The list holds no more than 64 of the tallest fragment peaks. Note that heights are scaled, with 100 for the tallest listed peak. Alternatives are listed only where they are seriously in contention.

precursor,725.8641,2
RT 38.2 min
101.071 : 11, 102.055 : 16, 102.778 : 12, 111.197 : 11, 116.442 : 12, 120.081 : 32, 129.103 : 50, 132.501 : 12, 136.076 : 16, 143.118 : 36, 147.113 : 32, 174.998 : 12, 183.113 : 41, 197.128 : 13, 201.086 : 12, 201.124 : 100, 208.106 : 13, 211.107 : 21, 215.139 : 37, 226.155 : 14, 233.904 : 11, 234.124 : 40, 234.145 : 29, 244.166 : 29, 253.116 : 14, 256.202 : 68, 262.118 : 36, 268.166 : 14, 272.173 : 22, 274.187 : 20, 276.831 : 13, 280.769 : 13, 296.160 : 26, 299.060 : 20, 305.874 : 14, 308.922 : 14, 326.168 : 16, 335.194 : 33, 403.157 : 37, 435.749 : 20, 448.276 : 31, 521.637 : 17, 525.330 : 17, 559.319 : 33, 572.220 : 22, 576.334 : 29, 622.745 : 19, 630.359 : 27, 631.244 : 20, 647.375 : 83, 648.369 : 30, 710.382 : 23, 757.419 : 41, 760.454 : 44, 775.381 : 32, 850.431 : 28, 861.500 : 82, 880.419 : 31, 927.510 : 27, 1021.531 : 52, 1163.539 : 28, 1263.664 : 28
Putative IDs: {"EVSNC(+57.02)TLAQLTSK": "high, 99%"}
Monoisotopic mass: 1449.7133 Da
Precursor error: +0.2 ppm
Intensity explained: 37%
Cleavages seen: 9 of 12
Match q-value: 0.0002
Precursor neutral mass: 1449.714 Da
Order not fixed by the main ion series: E1-N4
Explained peaks: 147.113 y1, 234.145 y2, 335.194 y3, 448.276 y4, 576.334 y5, 647.375 y6, 760.454 y7, 861.500 y8, 1021.531 y9, 129.103 y1-H2O, 211.107 b2-H2O, 572.220 b5-H2O, 102.055 a1, 201.124 a2, 101.071 immonium Q

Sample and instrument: The biological material was derived from Candida albicans. Protein digestion was performed with trypsin. The experiment used Q Exactive as its mass spectrometer.